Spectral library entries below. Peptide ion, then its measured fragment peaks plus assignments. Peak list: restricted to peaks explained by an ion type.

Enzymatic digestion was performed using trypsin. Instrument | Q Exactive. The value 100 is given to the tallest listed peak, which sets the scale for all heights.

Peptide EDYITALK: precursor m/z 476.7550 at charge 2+
102.06	13	a_1
129.10	25	y_1-H2O
130.09	19	y_1-NH3
136.08	100	imm Y
145.10	5	internal-TA-CO
147.11	39	y_1
155.08	4	internal-TA-H2O
157.13	5	internal-AL-CO
173.09	19	internal-TA
185.13	1	internal-AL
187.14	4	internal-IT-CO
197.13	6	internal-IT-H2O
215.14	4	internal-IT
217.08	7	a_2
227.07	9	b_2-H2O
242.19	5	y_2-H2O
245.08	9	b_2
249.16	12	internal-YI-CO
251.10	6	internal-DY-CO
260.20	26	y_2
268.17	11	internal-ITA-H2O
277.15	4	internal-YI
279.10	2	internal-DY
286.17	6	internal-ITA
331.23	17	y_3
360.19	4	internal-YIT-H2O
378.20	2	internal-YIT
390.13	1	b_3-H2O
432.28	49	y_4
449.24	2	internal-YITA
545.37	20	y_5
708.43	8	y_6
Est. probability: 99%

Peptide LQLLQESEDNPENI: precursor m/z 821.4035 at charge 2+
132.10	5	y_1
214.16	4	a_2
225.12	15	b_2-NH3
228.13	4	y_2-H2O
229.12	30	y_2-NH3
242.15	100	b_2
246.14	28	y_2
323.14	4	internal-NPE-H2O
338.21	4	b_3-NH3
341.15	42	internal-NPE
353.18	8	internal-LQE-H2O
355.23	82	b_3
371.19	13	internal-LQE
446.15	3	internal-SEDN
454.23	8	y_4-H2O
455.21	8	y_4-NH3
456.17	6	internal-EDNP
468.32	12	b_4
472.24	41	y_4
483.29	4	internal-QLLQ
484.28	9	internal-LLQE
596.38	8	b_5
725.42	8	b_6
795.43	7	b_7-NH3
812.45	4	b_7
1056.52	8	b_9
1153.54	5	b_10-NH3
1170.56	21	b_10
Est. probability: 99%

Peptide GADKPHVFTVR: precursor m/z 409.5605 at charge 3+
110.07	26	imm H
112.09	1	imm R-NH3
120.08	21	imm F
129.07	23	b_2
158.09	8	y_1-NH3
159.08	2	internal-AD-CO
173.13	12	internal-TV-CO
175.12	37	y_1
187.07	3	internal-AD
201.12	7	internal-TV
207.12	11	internal-PH-CO
209.14	9	internal-HV-CO
219.15	6	internal-VF-CO
226.12	16	b_5-H2O++
226.15	1	internal-KP
231.11	4	internal-FT-H2O
235.12	51	internal-PH
237.13	7	internal-HV
244.13	4	internal-DK
247.14	2	internal-VF
249.12	3	internal-FT
257.16	9	y_2-NH3
274.19	8	y_2
334.19	6	internal-PHV
358.21	3	y_3-NH3
363.21	2	internal-KPH
372.19	2	b_4
375.24	24	y_3
390.55	2	y_10+++
478.24	4	internal-DKPH
504.29	6	y_4-H2O
505.28	7	y_4-NH3
522.31	100	y_4
549.81	3	y_9++
578.30	22	a_6
606.30	30	b_6
621.37	69	y_5
758.43	79	y_6
855.48	86	y_7
Est. probability: 99%